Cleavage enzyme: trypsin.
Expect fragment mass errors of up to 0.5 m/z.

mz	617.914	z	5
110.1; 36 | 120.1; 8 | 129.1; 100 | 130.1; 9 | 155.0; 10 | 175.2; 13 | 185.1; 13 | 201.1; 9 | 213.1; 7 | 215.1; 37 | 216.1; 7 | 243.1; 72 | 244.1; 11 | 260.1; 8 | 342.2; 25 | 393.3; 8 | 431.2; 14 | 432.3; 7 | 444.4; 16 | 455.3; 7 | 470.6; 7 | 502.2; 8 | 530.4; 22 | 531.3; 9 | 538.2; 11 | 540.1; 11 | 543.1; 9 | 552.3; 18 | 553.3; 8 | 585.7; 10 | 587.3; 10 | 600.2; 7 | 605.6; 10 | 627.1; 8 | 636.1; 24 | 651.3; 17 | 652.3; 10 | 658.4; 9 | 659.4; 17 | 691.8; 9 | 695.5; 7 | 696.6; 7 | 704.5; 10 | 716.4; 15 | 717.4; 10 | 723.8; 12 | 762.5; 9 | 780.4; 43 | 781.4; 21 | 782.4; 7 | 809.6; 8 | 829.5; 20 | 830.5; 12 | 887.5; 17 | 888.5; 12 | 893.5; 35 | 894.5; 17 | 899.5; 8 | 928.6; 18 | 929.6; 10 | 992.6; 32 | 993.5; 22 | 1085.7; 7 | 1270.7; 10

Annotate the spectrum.
175.2 [y1], 393.3 [y3], 530.4 [y4], 659.4 [y5], 887.5 [y7], 444.4 [y7(2+)], 587.3 [y10(2+)], 1270.7 [y11], 636.1 [y11(2+)], 704.5 [y12(2+)], 809.6 [y14(2+)], 540.1 [y14(3+)], 723.8 [y19(3+)], 260.1 [b2], 992.6 [b18(2+)], 243.1 [b2-NH3], 899.5 [b8-H2O or b16-H2O(2+)], 110.1 [H immonium], 120.1 [F immonium], 531.3 [y4 isotope], 888.5 [y7 isotope]

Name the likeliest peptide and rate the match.
MKPGFEVKPPELDPLHPATNPMEHFAR
Reliability: 99%

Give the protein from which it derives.
Arginine-glutamic acid dipeptide repeats protein (Rere, Q80TZ9), residues 1315 to 1341.